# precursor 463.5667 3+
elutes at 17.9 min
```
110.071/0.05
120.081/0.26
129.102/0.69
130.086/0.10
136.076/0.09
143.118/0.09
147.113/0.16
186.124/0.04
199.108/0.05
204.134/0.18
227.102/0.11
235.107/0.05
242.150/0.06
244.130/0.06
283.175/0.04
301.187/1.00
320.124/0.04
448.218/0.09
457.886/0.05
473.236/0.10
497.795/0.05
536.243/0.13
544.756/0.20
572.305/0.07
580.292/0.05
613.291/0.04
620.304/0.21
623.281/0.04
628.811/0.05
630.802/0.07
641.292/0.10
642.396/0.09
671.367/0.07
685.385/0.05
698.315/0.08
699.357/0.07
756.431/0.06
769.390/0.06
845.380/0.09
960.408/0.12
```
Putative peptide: KDFSYKFGDPGK (near certain)
Modified residues: none
Formula: C65H93N15O19
From protein: Peptidase M16 domain protein (Amuc_0576, B2UPD6)
Order taken from the database: F3-Y5, G8-D9
Fragment ions:
120.081  Imm-F
129.102  y1-H2O
130.086  y1-NH3
136.076  Imm-Y
147.113  y1
186.124  y2-H2O
204.134  y2
227.102  b2-NH3
235.107  int. FS
244.130  b2
283.175  y3-H2O
301.187  y3
320.124  int. FGD
448.218  int. KFGD
457.886  p-NH3(3+)
473.236  y5
536.243  b9-NH3(2+)
544.756  b9(2+)
620.304  y6
623.281  b5-H2O
630.802  y11(2+)
641.292  b5
769.390  b6

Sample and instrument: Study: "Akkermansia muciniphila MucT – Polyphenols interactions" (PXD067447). The sample was obtained from Akkermansia muciniphila ATCC BAA-835. Sample details: strain: MucT (ATCC BAA-835); material: cells; medium: basal medium; treatment: vehicle control; time: 12 h. The protease here was trypsin. Fragmentation was carried out by HCD, with Orbitrap Exploris 480 as the instrument.